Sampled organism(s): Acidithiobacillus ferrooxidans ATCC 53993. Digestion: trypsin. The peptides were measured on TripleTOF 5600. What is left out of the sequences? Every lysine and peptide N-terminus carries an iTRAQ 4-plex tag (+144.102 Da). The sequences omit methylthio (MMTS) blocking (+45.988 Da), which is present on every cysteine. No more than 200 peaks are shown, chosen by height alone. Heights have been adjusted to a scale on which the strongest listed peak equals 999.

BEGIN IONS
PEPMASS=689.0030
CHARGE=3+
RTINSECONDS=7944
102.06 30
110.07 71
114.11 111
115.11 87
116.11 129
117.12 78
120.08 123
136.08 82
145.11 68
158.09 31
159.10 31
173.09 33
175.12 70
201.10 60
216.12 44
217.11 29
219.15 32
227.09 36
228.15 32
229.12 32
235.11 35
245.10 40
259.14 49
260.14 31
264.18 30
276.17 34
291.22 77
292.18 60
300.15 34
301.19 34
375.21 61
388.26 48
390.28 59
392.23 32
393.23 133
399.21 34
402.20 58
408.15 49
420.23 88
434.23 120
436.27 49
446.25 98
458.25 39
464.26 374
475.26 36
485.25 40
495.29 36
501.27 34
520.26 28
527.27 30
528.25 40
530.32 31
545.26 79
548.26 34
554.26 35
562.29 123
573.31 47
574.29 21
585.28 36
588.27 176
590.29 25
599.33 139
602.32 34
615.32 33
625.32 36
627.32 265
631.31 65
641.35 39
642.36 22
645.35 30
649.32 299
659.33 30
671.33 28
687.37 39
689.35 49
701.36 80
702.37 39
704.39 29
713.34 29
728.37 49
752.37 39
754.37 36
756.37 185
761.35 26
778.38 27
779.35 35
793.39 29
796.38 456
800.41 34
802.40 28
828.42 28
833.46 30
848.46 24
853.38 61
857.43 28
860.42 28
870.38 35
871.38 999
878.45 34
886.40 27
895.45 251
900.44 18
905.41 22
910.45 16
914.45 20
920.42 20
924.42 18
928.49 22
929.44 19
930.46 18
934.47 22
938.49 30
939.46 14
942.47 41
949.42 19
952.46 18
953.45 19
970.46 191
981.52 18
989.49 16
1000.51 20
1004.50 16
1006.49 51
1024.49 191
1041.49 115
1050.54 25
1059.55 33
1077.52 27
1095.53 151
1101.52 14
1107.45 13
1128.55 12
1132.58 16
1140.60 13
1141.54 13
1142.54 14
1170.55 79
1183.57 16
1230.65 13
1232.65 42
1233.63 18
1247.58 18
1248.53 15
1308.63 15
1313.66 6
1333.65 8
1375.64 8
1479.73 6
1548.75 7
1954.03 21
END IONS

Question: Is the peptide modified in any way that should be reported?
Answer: Nope.

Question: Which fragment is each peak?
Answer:
y1	175.12
y2	276.17
y4	434.23
y5	562.29
y6	649.32
y7	796.38
y8	895.45
y9	1024.49
y10	1095.53
y10^2+	548.26
b1	292.18
b2	393.23
b3	464.26
b4	627.32
b5	756.37
b6	871.38
b7	970.46
b8	1041.49
b9	1170.55
y1-17	158.09
y2-17	259.14
y5-17	545.26
y6-18	631.31
y7-18	778.38
y7-17	779.35
y8-17	878.45
y9-18	1006.49
y10-18	1077.52
b2-18	375.21
b3-18	446.25
b6-18	853.38
b7-18	952.46
a1	264.18
a3	436.27
a4	599.33
a5	728.37
a7	942.47
a9	1142.54
int TA	173.09
int EV	229.12
int VAE	300.15
immonium F	120.08
immonium Y	136.08
whole tag	145.11
reporter	114.11
reporter	115.11
reporter	116.11
reporter	117.12

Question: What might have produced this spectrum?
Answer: FTAYEDVAEVFSQGTTR, very high, 99%

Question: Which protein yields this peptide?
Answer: DNA polymerase beta (DN052_11750, A0A2W1KF16), residues 216 to 232.